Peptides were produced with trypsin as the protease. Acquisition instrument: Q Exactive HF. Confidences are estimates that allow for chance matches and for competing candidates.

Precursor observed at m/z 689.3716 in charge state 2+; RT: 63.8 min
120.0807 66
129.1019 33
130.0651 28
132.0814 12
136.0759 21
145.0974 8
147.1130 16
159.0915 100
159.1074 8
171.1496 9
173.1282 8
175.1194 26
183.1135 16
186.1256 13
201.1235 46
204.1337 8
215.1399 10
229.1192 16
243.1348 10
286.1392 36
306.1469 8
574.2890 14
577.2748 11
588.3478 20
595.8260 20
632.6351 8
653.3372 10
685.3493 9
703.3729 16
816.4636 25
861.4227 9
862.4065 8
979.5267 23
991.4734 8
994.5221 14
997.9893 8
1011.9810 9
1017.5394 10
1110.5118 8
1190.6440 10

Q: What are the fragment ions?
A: y(1)-H2O (129.10); imm. Y (136.08); y(1) (147.11); y(2)-H2O (186.13); y(2) (204.13); b(3) (286.14); y(5) (588.35); y(6)-H2O (685.35); y(6) (703.37); y(7) (816.46); y(8) (979.53)

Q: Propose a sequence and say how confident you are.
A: {"IGDLYIDLRDGK": "99%"}